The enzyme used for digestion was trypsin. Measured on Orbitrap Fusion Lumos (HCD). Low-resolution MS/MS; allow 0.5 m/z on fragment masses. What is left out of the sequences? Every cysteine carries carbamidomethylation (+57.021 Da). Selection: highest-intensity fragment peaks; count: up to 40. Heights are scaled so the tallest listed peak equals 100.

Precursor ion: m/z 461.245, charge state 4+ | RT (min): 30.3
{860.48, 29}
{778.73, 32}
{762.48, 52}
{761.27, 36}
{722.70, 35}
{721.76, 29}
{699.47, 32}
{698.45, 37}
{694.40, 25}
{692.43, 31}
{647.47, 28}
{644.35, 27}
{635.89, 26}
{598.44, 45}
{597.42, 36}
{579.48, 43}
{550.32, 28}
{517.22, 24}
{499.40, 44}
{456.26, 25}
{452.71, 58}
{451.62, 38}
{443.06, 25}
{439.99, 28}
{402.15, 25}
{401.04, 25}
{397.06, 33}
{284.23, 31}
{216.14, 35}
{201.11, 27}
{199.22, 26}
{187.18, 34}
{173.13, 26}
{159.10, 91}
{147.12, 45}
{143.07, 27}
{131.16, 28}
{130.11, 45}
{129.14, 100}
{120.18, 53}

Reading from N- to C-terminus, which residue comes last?
Residue: lysine (K).

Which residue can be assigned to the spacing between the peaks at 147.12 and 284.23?
The gap is 137.11, which matches histidine (H), residue mass 137.06.

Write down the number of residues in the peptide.
The peptide has 17 residues.

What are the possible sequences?
ASQLTADKESLTAELHK (0.99)

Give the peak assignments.
* 129.14 = y1-H2O
* 159.10 = b2
* 147.12 = y1
* 698.45 = y6
* 597.42 = y5
* 778.73 = y14 2+
* 284.23 = y2
* 721.76 = y13 2+
* 199.22 = y3 2+
* 635.89 = y11 2+

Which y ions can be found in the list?
y1, y2, y3, y5, y6, y11, y13 and y14.

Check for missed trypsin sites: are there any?
The missed-cleavage count is 1, with no cut after K8.

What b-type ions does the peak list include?
b2.